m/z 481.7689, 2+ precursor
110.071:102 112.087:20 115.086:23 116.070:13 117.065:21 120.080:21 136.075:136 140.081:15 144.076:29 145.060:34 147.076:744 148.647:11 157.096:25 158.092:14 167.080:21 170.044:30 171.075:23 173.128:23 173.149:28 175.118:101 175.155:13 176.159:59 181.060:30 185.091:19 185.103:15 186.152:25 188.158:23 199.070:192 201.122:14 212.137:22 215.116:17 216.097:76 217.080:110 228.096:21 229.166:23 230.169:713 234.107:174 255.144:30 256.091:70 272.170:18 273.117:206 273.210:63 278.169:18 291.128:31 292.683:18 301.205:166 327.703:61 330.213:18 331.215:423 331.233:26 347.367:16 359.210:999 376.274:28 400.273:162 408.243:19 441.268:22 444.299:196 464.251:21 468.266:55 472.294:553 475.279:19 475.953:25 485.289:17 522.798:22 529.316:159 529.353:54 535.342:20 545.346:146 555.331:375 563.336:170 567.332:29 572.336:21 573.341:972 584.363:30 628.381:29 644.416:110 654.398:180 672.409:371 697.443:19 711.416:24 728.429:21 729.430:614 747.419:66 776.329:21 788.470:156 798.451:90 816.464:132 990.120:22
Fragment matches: 147.076 y1 +Q, 234.107 y2 +S, 291.128 y3 +G, 359.210 b1 +[TMT6plex]-E, 472.294 b2 +L, 573.341 b3 +T, 672.409 b4 +V, 729.430 b5 +G, 816.464 b6 +S, 216.097 y2-H2O, 217.080 y2-NH3, 273.117 y3-H2O, 555.331 b3-H2O, 654.398 b4-H2O, 711.416 b5-H2O, 798.451 b6-H2O, 331.215 a1, 444.299 a2, 545.346 a3, 644.416 a4, 788.470 a6, 117.065 internal GS-CO, 145.060 internal GS, 157.096 internal VG, 173.128 internal TV-CO, 201.122 internal TV, 230.169 intact tag
Ranking:
#1 [TMT6plex]-ELTVGSQ (confident)
Mods: a TMT 6/10/11-plex tag on the N-terminus
Elemental formula: C38[13C]4H72N9[15N]O15
Calculated monoisotopic mass: 961.5283 Da
Share of listed intensity explained: 74%
Bonds covered: 6 of 6
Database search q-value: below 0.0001
Measured neutral mass: 961.523 Da
Residues the ladder does not order: none

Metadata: Species listed for the study: Mus musculus and Rattus norvegicus. Peptides were generated by digestion with trypsin. The instrument used was Q Exactive HF.